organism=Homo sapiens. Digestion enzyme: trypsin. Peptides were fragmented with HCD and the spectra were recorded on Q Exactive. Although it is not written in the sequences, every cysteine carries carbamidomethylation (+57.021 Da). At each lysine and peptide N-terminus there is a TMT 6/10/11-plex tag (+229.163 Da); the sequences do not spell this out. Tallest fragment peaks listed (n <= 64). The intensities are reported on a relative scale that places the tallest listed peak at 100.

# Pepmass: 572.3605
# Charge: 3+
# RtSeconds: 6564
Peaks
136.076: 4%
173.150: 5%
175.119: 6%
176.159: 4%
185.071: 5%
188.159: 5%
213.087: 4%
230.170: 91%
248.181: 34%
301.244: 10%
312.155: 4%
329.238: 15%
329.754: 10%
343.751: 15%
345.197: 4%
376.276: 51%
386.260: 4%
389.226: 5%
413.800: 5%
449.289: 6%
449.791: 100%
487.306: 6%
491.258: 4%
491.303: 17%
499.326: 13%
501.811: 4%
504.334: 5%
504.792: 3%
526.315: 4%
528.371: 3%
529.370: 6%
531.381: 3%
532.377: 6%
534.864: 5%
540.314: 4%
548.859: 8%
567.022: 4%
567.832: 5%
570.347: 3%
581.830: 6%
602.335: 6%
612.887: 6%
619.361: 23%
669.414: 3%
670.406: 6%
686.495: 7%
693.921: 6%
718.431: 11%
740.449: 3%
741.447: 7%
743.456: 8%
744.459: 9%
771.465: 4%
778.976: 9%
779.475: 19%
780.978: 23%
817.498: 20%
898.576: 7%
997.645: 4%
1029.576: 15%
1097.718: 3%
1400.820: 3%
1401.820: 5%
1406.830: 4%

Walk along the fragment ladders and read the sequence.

The uncharged mass of the precursor at m/z 572.3605 (3+) is 1714.060 Da.

y series, C-terminal end first, starting from the mass of water plus a proton (19.018):
y1 376.276: +357.258 = K(+229.16)
y2 491.303: +115.027 = D
y3 619.361: +128.058 = Q
y4 718.431: +99.070 = V
y5 817.498: +99.067 = V
y7 1029.576: +212.078 = a gap that fits D + P (order open)
Going from the last y ion to the whole peptide (MH+): 685.49 = a gap that fits K(+229.16) + V, after taking off the terminal +229.16 (order open)

Series: b; read from: N-terminus; start: a proton (1.007):
b1 329.238: +328.231 = V with the terminal +229.16
b2 686.495: +357.257 = K(+229.16)
b4 898.576: +212.081 = a gap that fits D + P (order open)
b5 997.645: +99.069 = V

These singly charged ions give only part of the sequence: VK[gap 212.081]VVQDK.

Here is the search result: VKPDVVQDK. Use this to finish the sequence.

Gap 212.081 -> PD (212.080)
Whole peptide: calculated 1714.060 Da, measured 1714.060.

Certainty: very strong, 99%
Fragment annotation:
213.087 → PD internal
230.170 → tag ion
301.244 → a1
312.155 → PDV internal
329.238 → b1
343.751 → b2++
376.276 → y1
449.791 → b4++
491.303 → y2
499.326 → b5++
548.859 → b6++
570.347 → KPD internal
602.335 → y3-NH3
612.887 → b7++
619.361 → y3
669.414 → KPDV internal
670.406 → b8++
686.495 → b2
693.921 → y8++
718.431 → y4
817.498 → y5
898.576 → b4
997.645 → b5
1029.576 → y7